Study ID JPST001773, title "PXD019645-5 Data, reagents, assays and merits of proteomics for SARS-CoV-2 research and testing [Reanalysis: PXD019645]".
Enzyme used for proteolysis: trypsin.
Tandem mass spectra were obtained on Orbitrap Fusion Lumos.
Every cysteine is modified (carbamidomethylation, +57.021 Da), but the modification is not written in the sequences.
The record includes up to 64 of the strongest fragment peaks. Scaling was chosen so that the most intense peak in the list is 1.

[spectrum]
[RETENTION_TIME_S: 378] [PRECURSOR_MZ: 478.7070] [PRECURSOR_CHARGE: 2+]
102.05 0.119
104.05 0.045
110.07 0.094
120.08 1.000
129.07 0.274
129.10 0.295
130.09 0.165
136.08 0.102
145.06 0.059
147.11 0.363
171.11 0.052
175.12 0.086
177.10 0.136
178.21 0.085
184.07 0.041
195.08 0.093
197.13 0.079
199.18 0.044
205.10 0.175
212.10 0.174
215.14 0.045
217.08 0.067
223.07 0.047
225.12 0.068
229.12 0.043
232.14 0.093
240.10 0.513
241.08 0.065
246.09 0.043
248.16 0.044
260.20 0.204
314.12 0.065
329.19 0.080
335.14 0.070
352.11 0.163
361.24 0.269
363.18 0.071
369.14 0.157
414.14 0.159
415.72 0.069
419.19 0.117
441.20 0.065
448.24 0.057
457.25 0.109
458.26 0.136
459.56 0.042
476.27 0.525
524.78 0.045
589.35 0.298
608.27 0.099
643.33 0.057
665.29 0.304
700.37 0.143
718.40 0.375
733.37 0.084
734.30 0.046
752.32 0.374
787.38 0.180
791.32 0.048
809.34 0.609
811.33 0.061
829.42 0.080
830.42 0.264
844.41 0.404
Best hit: FGSGMNMGR
Chance of being right: 99%
Monoisotopic mass: 955.4004 Da | Precursor mass error: -1.0 ppm | Share of listed intensity explained: 30% | Bond coverage: 7 of 8 | Neutral mass: 955.399 Da
Peak assignments: 104.05 [imm(M)]; 120.08 [imm(F)]; 175.12 [y1]; 177.10 [a2]; 205.10 [b2]; 232.14 [y2]; 363.18 [y3]; 608.27 [y5]; 665.29 [y6]; 734.30 [y7-H2O]; 752.32 [y7]; 791.32 [y8-H2O]; 809.34 [y8]